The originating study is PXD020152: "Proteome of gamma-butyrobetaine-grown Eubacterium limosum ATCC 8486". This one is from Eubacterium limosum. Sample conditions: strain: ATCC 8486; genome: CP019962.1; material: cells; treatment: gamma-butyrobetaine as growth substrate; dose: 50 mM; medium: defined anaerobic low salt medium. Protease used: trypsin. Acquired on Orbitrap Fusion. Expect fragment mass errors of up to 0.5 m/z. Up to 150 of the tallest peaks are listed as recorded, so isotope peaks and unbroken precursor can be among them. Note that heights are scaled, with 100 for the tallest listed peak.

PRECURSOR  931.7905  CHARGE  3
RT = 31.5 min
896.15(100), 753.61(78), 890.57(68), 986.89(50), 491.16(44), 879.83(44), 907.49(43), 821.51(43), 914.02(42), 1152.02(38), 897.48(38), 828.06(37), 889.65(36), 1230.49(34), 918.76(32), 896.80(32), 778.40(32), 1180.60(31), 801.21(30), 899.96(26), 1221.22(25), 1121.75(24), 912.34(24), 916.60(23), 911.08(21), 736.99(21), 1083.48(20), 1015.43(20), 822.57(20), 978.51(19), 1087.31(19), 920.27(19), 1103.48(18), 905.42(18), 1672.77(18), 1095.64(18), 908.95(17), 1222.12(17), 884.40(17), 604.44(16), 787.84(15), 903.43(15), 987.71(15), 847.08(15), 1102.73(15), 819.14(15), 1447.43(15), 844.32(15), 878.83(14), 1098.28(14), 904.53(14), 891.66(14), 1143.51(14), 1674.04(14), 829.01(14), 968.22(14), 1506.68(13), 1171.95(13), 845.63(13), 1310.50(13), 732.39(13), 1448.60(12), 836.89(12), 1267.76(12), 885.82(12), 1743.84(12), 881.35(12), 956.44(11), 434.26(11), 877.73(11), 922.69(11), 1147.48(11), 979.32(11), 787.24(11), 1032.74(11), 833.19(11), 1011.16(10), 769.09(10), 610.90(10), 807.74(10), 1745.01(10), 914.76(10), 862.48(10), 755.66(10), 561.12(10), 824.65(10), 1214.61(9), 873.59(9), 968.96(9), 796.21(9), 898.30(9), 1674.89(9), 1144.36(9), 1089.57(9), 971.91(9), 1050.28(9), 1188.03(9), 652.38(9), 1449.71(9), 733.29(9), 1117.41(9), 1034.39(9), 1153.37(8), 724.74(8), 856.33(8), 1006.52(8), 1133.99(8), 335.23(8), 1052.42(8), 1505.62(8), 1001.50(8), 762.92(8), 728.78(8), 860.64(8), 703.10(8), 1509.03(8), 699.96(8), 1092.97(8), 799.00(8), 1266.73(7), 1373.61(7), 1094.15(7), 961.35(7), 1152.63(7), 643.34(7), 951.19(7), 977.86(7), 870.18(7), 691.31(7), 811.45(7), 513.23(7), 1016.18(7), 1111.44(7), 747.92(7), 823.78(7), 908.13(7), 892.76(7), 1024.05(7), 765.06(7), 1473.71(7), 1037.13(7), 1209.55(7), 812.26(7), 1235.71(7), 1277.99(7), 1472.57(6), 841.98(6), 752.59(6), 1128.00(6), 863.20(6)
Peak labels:
335.23 y2
434.26 y3
491.16 y4
604.44 y5
821.51 y7
922.69 y8
1121.75 y10
807.74 y22+++
1373.61 b12
736.99 b13++
1743.84 b16
986.89 b18++
1095.64 b20++
1152.02 b21++
1180.60 b22++
1230.49 b23++
1310.50 b24++
778.40 b14-H2O++
828.06 b15-H2O++
822.57 y7 13C
1745.01 b16 13C
Hits:
#1 LMEEVETQGLKDVTVAQTGC(+57.02)IGVC(+57.02)R (0.99)
PTMs: carbamidomethylation on C20 and carbamidomethylation on C24
Molecular formula: C115H197N33O41S3
Mass error: -0.4 ppm
Intensity explained: 21%
Bond coverage: 12 of 24
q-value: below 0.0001
Protein: Ferredoxin (B2M23_11925, A0A0U2UK56)
Position in protein: 50-74
Observed mass: 2792.350 Da